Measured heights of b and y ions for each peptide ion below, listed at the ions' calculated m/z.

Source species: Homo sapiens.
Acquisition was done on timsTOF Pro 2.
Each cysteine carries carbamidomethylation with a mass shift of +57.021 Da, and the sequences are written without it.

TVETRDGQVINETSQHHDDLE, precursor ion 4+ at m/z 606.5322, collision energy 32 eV
261.145 879 y2
376.171 194 y3
383.162 641 y6²⁺
431.214 999 b4
444.215 656 b8²⁺
491.198 149 y4
541.231 716 y9²⁺
550.291 939 b10²⁺
605.752 820 y10²⁺
628.257 597 y5
662.774 567 y11²⁺
759.363 835 b7
887.422 686 b8
893.375 388 y7
980.407 760 y8
986.490 343 b9
1081.454 149 y9
1099.574 388 b10
1161.533 194 y20²⁺
1210.497 507 y10
1324.540 164 y11
1437.624 149 y12

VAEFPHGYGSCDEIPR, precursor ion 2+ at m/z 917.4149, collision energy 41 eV
272.172 440 y2
300.155 630 b3
447.224 155 b4
514.298 701 y4
544.277 488 b5
681.336 333 b6
738.357 131 b7
789.356 119 y6
876.388 309 y7
901.420 274 b8
933.409 250 y8
958.442 119 b9
1096.473 309 y9
1153.494 250 y10
1290.553 262 y11
1320.531 274 b12
1387.606 619 y12
1449.574 143 b13
1534.674 999 y13
1562.658 321 b14

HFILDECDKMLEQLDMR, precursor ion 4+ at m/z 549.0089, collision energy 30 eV
285.135 185 b2
306.159 999 y2
378.190 345 b6²⁺
398.219 598 b3
421.186 228 y3
511.303 407 b4
534.270 253 y4
626.330 654 b5
645.286 173 b10²⁺
662.329 148 y5
701.828 345 b11²⁺
755.372 308 b6
766.350 247 b12²⁺
791.372 290 y6
904.456 321 y7
1030.430 68 b8
1158.525 62 b9
1289.565 74 b10

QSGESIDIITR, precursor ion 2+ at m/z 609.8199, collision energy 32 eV
216.098 231 b2
276.167 669 y2
389.251 429 y3
402.162 190 b4
489.194 223 b5
502.335 818 y4
617.362 999 y5
730.446 726 y6
817.478 644 y7
946.520 198 y8
1003.542 83 y9
1090.574 314 y10

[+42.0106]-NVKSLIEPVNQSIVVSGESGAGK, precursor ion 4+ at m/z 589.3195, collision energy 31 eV
471.256 637 b4
584.340 319 b5
697.424 159 b6
829.423 594 y17²⁺
885.965 999 y18²⁺
942.507 290 y19²⁺

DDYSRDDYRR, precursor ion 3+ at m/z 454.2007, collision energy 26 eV
175.119 999 y1
247.645 778 y3²⁺
305.159 778 y4²⁺
331.220 96 y2
394.124 202 b3
484.239 202 y7²⁺
494.283 509 y3
637.258 500 b5
752.285 547 b6
867.312 480 b7

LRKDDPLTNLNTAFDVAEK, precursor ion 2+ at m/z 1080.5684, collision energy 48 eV
347.193 283 y3
446.261 999 y4
513.314 283 b4
561.288 351 y5
628.341 364 b5
779.393 297 y7
994.484 675 y9
1221.611 297 y11
1532.796 149 y14

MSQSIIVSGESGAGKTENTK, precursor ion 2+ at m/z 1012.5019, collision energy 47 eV
434.170 552 b4
547.254 457 b5
592.294 257 y5
660.339 428 b6
720.389 447 y6
759.407 400 b7
777.410 999 y7
848.447 485 y8
903.460 380 b9
905.469 419 y9
992.501 219 y10
1121.543 114 y11
1178.565 124 y12
1247.594 95 b13
1265.597 628 y13
1364.665 619 y14
1477.749 209 y15
1590.833 200 y16

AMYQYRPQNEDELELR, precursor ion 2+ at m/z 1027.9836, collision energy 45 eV
530.330 616 y4
659.372 350 y5
774.399 999 y6
813.371 450 b6
1242.596 233 y10
1396.595 366 b11

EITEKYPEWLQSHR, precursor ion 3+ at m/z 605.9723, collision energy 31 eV
320.680 283 y5²⁺
399.210 548 y3
413.720 650 y6²⁺
473.224 169 b4
478.241 60 y7²⁺
526.767 253 y8²⁺
527.268 999 y4
608.299 415 y9²⁺
640.353 963 y5
672.346 162 y10²⁺
736.868 66 y11²⁺
764.383 301 b6
787.392 162 y12²⁺
821.399 235 b13²⁺
826.432 205 y6
955.474 60 y7
990.478 223 b8
1052.527 470 y8
1176.557 66 b9
1215.591 500 y9
1343.686 66 y10